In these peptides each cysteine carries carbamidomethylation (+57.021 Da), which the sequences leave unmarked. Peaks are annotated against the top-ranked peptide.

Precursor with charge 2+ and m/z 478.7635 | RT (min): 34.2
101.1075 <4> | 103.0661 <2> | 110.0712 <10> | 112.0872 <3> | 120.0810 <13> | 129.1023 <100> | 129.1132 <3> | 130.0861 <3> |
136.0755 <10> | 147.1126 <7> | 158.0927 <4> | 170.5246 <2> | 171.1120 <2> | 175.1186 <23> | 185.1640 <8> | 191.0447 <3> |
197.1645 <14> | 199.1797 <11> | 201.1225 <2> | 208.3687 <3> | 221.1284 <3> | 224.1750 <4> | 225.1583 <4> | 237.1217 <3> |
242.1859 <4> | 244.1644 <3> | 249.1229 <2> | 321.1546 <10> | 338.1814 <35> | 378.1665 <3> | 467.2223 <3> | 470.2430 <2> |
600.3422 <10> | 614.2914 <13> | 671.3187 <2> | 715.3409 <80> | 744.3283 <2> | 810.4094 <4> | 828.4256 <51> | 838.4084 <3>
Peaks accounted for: 101.1075 a1 | 112.0872 imm(R-NH3) | 120.0810 imm(F) | 129.1132 imm(R) | 136.0755 imm(Y) | 158.0927 y1-NH3 | 175.1186 y1 | 221.1284 internal-TF-CO | 224.1750 b2-H2O | 225.1583 b2-NH3 | 242.1859 b2 | 249.1229 internal-TF | 321.1546 y2-NH3 | 338.1814 y2 | 378.1665 internal-TFE | 467.2223 y3 | 614.2914 y4 | 715.3409 y5 | 810.4094 y6-H2O | 828.4256 y6
Rank 1: KLTFEYR 99%
PTMs: none | Explained intensity: 59% | Backbone bonds with an ion: 6 of 6 | Observed mass: 955.512 Da

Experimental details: Taxon: Homo sapiens. Sample details: run type: fraction series; material: kidney cortex biopsy, pooled; fraction: gel slice 16. The proteins had been digested by trypsin. The mass spectrometer was Q Exactive HF.